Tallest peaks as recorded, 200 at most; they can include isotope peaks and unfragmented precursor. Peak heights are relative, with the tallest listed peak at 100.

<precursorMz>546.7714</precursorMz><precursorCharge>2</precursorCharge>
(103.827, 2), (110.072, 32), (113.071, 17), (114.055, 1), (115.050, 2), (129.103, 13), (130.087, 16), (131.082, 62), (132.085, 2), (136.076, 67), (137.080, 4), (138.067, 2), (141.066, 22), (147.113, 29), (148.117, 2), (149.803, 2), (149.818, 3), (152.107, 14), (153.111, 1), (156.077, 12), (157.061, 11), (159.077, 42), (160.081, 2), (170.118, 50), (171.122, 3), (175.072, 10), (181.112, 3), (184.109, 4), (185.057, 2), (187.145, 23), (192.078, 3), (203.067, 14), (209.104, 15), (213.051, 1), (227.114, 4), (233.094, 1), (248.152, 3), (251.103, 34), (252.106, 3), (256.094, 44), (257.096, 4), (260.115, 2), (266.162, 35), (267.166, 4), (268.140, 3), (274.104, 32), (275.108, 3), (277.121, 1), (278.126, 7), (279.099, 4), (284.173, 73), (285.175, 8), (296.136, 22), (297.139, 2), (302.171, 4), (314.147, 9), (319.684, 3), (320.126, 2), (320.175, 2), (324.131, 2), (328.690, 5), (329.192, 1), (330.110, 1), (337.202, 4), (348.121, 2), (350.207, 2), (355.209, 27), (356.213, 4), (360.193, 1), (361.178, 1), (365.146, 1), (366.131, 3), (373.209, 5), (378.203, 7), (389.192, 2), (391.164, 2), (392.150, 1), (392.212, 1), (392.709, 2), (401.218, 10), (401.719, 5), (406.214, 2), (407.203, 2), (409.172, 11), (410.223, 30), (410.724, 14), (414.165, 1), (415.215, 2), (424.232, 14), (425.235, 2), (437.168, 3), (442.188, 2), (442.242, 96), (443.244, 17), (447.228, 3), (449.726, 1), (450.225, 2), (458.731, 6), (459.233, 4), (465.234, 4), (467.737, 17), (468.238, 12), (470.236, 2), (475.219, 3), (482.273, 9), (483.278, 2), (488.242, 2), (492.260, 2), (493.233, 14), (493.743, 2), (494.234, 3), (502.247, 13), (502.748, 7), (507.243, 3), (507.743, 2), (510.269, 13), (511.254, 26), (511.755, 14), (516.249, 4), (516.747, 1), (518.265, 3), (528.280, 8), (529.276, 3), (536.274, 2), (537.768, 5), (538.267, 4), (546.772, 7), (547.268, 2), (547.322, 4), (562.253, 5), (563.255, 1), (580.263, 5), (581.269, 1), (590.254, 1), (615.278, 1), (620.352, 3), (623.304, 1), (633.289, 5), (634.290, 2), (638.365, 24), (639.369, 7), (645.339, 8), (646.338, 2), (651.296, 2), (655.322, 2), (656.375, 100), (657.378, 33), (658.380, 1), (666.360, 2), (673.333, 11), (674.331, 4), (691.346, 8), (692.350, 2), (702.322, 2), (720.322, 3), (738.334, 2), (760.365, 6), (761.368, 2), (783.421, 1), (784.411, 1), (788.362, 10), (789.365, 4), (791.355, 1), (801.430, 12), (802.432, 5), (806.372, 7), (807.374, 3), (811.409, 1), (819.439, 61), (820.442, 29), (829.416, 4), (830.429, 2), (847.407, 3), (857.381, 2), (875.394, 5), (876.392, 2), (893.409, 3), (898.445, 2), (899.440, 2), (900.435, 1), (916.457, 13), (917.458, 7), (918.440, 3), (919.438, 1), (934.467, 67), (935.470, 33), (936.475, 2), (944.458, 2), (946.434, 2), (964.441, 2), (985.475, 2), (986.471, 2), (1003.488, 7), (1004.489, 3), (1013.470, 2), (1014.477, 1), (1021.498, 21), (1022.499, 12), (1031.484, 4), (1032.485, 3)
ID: ASDYK[hydroxyisobutyryl]SAHK (prob. 90%)
PTMs: hydroxyisobutyrylation on K5
Calculated monoisotopic mass: 1091.5247 Da
Explained intensity: 79%
Cleavages seen: 8 of 8
Observed mass: 1091.528 Da
Residues the ladder does not order: none
What each peak is: 147.113 (y1 +K), 284.173 (y2 +H), 355.209 (y3 +A), 442.242 (y4 +S), 656.375 (y5 +K[hydroxyisobutyryl]), 328.690 (y5++), 819.439 (y6 +Y), 410.223 (y6++), 934.467 (y7 +D), 467.737 (y7++), 1021.498 (y8 +S), 511.254 (y8++), 159.077 (b2 +AS), 274.104 (b3 +D), 437.168 (b4 +Y), 651.296 (b5 +K[hydroxyisobutyryl]), 738.334 (b6 +S), 946.434 (b8 +AH), 129.103 (y1-H2O), 130.087 (y1-NH3), 266.162 (y2-H2O), 337.202 (y3-H2O), 424.232 (y4-H2O), 638.365 (y5-H2O), 319.684 (y5-H2O++), 320.175 (y5-NH3++), 801.430 (y6-H2O), 401.218 (y6-H2O++), 916.457 (y7-H2O), 458.731 (y7-H2O++), 1003.488 (y8-H2O), 502.247 (y8-H2O++), 141.066 (b2-H2O), 256.094 (b3-H2O), 633.289 (b5-H2O), 720.322 (b6-H2O), 791.355 (b7-H2O), 131.082 (a2), 409.172 (a4), 623.304 (a5), 918.440 (a8), 537.768 (precursor-H2O++), 546.772 (precursor++), 175.072 (internal-SD-CO), 185.057 (internal-SD-H2O), 203.067 (internal-SD), 209.104 (internal-AH), 251.103 (internal-DY-CO), 278.126 (internal-SAH-H2O), 279.099 (internal-DY), 296.136 (internal-SAH), 302.171 (internal-K[hydroxyisobutyryl]S), 348.121 (internal-SDY-H2O), 350.207 (internal-YK[hydroxyisobutyryl]-CO), 366.131 (internal-SDY), 373.209 (internal-K[hydroxyisobutyryl]SA), 378.203 (internal-YK[hydroxyisobutyryl]), 447.228 (internal-YK[hydroxyisobutyryl]S-H2O), 465.234 (internal-YK[hydroxyisobutyryl]S), 493.233 (internal-DYK[hydroxyisobutyryl]), 510.269 (internal-K[hydroxyisobutyryl]SAH), 536.274 (internal-YK[hydroxyisobutyryl]SA), 580.263 (internal-SDYK[hydroxyisobutyryl]), 110.072 (imm H), 136.076 (imm Y), 132.085 (a2 isotope), 137.080 (imm Y isotope), 148.117 (y1 isotope), 160.081 (b2 isotope), 252.106 (internal-DY-CO isotope), 257.096 (b3-H2O isotope), 267.166 (y2-H2O isotope), 275.108 (b3 isotope), 285.175 (y2 isotope), 297.139 (internal-SAH isotope), 329.192 (y5++ isotope), 356.213 (y3 isotope), 401.719 (y6-H2O++ isotope), 410.724 (y6++ isotope), 425.235 (y4-H2O isotope), 443.244 (y4 isotope), 459.233 (y7-H2O++ isotope), 468.238 (y7++ isotope), 494.234 (internal-DYK[hydroxyisobutyryl] isotope), 502.748 (y8-H2O++ isotope), 511.755 (y8++ isotope), 538.267 (precursor-H2O++ isotope), 581.269 (internal-SDYK[hydroxyisobutyryl] isotope), 634.290 (b5-H2O isotope), 639.369 (y5-H2O isotope), 657.378 (y5 isotope), 658.380 (y5 2nd isotope), 802.432 (y6-H2O isotope), 820.442 (y6 isotope), 917.458 (y7-H2O isotope), 919.438 (a8 isotope), 935.470 (y7 isotope), 936.475 (y7 2nd isotope), 1004.489 (y8-H2O isotope), 1022.499 (y8 isotope)

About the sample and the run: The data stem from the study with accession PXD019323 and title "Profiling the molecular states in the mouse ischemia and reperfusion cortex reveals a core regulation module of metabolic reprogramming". Sample: Mus musculus. The sample was digested using trypsin. Run on Q Exactive Plus, fragmented with HCD.